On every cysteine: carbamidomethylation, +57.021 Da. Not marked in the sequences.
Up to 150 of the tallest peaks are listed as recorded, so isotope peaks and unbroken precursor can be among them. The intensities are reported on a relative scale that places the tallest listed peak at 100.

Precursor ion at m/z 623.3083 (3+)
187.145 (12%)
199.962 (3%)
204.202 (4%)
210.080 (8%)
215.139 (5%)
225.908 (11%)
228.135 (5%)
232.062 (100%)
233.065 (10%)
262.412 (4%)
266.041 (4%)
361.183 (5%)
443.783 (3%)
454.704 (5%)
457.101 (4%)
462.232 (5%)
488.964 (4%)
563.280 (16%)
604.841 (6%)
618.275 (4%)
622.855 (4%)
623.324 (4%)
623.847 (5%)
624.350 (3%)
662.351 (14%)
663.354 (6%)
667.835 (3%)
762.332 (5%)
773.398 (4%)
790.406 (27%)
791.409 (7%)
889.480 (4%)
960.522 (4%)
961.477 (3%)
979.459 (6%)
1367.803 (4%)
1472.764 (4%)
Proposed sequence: TLETDGYQAVQVTTGER
Confidence: confident
Mods: none
Precursor error: +3.8 ppm
Backbone bonds with an ion: 8 of 16
Observed mass: 1866.903 Da
Assigned peaks: 790.406 y(7) | 563.280 y(5) | 662.351 y(6) | 187.145 a(2) | 791.409 y(7) 13C | 663.354 y(6) 13C | 361.183 y(3) | 762.332 b(7)-H2O | 462.232 y(4) | 215.139 b(2) | 889.480 y(8) | 960.522 y(9)

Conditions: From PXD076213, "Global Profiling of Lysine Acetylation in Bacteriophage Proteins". The enzyme used for digestion was trypsin. Acquisition details: instrument Q Exactive HF, fragmentation HCD.